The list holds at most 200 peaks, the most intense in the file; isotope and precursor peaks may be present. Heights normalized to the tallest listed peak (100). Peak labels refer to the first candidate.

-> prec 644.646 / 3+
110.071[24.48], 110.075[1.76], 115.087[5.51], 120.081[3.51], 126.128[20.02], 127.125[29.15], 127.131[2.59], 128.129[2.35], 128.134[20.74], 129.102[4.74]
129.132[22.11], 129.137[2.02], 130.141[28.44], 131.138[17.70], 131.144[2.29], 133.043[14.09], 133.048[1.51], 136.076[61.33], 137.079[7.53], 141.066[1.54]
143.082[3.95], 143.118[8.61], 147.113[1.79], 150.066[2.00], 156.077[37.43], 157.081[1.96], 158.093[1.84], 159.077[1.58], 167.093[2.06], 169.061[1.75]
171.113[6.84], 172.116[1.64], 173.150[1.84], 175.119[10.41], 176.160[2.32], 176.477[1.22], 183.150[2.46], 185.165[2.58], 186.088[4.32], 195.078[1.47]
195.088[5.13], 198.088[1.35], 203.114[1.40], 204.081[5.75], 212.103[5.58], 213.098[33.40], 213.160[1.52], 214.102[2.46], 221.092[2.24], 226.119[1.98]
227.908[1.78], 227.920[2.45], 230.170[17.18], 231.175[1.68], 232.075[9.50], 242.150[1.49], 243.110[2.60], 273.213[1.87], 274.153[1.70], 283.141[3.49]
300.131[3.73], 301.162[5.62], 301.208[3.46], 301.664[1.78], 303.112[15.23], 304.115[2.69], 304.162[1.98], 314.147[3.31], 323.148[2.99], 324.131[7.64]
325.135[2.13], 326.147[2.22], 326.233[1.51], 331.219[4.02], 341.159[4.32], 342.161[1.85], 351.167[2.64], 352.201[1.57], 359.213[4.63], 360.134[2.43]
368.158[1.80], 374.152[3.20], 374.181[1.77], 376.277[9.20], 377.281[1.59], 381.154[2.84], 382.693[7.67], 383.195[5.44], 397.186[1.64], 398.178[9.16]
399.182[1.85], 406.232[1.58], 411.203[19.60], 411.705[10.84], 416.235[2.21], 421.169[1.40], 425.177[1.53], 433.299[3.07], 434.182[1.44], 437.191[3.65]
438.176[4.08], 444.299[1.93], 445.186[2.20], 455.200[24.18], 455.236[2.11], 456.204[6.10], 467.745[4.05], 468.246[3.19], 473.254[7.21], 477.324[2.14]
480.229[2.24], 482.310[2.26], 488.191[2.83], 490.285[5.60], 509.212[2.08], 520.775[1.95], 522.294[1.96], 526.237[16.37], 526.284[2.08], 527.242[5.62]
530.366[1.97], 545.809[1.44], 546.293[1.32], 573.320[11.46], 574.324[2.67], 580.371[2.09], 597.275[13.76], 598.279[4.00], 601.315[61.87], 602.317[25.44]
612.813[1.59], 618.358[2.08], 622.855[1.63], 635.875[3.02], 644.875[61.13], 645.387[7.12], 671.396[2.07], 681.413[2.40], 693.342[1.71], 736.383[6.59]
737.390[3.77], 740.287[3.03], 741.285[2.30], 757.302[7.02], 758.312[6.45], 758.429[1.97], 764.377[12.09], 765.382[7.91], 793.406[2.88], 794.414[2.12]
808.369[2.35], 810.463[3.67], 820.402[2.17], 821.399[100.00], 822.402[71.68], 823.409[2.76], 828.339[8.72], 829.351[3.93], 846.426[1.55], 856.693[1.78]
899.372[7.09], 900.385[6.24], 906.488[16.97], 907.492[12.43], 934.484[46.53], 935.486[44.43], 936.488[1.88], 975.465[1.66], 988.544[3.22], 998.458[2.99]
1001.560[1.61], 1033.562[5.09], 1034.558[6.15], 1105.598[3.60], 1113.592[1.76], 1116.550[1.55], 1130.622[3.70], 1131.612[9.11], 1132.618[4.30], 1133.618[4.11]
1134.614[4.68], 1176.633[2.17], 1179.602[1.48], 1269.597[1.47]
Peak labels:
- 156.077: y1
- 213.098: y2
- 341.159: y3
- 398.178: y4
- 455.200: y5
- 526.237: y6
- 597.275: y7
- 757.302: y8
- 828.339: y9
- 899.372: y10
- 359.213: b1
- 416.235: b2
- 473.254: b3
- 601.315: b4
- 764.377: b5
- 821.399: b6
- 934.484: b7
- 195.088: y2-H2O
- 323.148: y3-H2O
- 324.131: y3-NH3
- 381.154: y4-NH3
- 438.176: y5-NH3
- 509.212: y6-NH3
- 331.219: a1
- 573.320: a4
- 736.383: a5
- 793.406: a6
- 906.488: a7
- 115.087: internal AA-CO
- 143.082: internal AA
- 143.118: internal GL-CO
- 158.093: internal GQ-CO
- 171.113: internal GL
- 185.165: internal LV-CO
- 186.088: internal GQ
- 204.081: internal AC(+57.02)-CO
- 213.160: internal LV
- 221.092: internal YG
- 232.075: internal AC(+57.02)
- 242.150: internal VAA
- 243.110: internal GGQ
- 300.131: internal GGQG
- 303.112: internal AAC(+57.02)
- 314.147: internal AGGQ
- 360.134: internal C(+57.02)AAG
- 374.152: internal AAC(+57.02)A
- 110.071: immonium H
- 133.043: immonium C(cam)
- 136.076: immonium Y
- 230.170: intact tag
- 126.128: tag reporter
- 127.125: tag reporter
- 127.131: tag reporter
- 128.129: tag reporter
- 128.134: tag reporter
- 129.132: tag reporter
- 129.137: tag reporter
- 130.141: tag reporter
- 131.138: tag reporter
- 131.144: tag reporter
- 137.079: immonium Y iso1
- 157.081: y1 iso1
- 172.116: internal GL iso1
- 214.102: y2 iso1
- 231.175: intact tag iso1
- 304.115: internal AAC(+57.02) iso1
- 325.135: y3-NH3 iso1
- 342.161: y3 iso1
- 399.182: y4 iso1
- 456.204: y5 iso1
- 527.242: y6 iso1
- 574.324: a4 iso1
- 598.279: y7 iso1
- 602.317: b4 iso1
- 737.390: a5 iso1
- 758.312: y8 iso1
- 765.382: b5 iso1
- 794.414: a6 iso1
- 822.402: b6 iso1
- 823.409: b6 iso2
- 907.492: a7 iso1
- 935.486: b7 iso1
- 936.488: b7 iso2
Leading candidate: (+229.16)-EGGQYGLVAAC(+57.02)AAGGQGH 99%
Modified residues: a TMT 6/10/11-plex tag on the N-terminus and carbamidomethylation on C11 | Formula: C78[13C]4H127N24[15N]O27S | Explained intensity: 74% | Bond coverage: 17 of 17 | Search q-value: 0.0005 | From protein: Trifunctional enzyme subunit beta, mitochondrial (HADHB, P55084) | Taxon: Homo sapiens | Observed mass: 1930.916 Da | Residues whose order the peaks leave open: none

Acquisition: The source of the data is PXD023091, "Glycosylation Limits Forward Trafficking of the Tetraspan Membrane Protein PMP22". Organism: Homo sapiens. Recorded for this sample: strain: HEK293; material: cell lysate; treatment: anti-myc co-immunoprecipitation (PMP22 bait); extract: anti-myc immunoprecipitate; method: TMT 6-plex, MudPIT LC-MS/MS. Digestion protease: trypsin. The peptide ions were fragmented by HCD.